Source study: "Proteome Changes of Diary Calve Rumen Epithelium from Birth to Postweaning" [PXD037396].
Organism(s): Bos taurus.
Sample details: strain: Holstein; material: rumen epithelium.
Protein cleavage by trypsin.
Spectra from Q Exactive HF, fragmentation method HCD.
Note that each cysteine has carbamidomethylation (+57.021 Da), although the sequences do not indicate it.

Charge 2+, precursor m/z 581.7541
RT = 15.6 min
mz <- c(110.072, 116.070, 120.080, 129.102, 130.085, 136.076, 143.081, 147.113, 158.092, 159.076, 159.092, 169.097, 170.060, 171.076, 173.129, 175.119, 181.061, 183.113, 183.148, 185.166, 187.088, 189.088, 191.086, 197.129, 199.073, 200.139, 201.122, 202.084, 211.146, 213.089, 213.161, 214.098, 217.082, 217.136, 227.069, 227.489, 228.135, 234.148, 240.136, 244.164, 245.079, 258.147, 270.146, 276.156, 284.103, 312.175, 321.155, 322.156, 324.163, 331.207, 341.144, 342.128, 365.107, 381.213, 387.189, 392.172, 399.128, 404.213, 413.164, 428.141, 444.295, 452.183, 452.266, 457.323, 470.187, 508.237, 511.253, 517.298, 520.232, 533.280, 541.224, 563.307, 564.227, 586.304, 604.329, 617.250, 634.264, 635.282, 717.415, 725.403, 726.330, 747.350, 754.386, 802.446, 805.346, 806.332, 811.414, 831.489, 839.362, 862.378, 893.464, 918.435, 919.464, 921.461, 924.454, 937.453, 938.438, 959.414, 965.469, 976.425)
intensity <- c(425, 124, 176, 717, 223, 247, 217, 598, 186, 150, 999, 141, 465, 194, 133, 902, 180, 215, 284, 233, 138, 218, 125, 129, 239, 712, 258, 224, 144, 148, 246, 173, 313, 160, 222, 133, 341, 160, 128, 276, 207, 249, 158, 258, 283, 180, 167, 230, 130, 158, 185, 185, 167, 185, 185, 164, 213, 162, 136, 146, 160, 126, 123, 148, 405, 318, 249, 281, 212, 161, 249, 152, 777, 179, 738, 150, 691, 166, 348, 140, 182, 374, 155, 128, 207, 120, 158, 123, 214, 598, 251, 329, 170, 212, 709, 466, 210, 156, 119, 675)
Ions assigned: 158.092: y1-17, 159.092: Imm-W, 175.119: y1, 284.103: b2-17, 392.172: y3, 399.128: b3-17, 520.232: y4, 617.250: y5-17, 634.264: y5, 747.350: y6, 862.378: y7, 959.414: y8-17, 976.425: y8
Hits:
  WNDINQCGR, probability 0.99
Chemical formula: C47H71N17O16S; Calculated monoisotopic mass: 1161.4985 Da; Share of listed intensity explained: 21%; Cleavages seen: 7 of 8; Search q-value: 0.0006; Organism: Bos taurus; Precursor neutral mass: 1161.494 Da; Specificity: one end was not made by the enzyme; Stretches of unproven order: C7-G8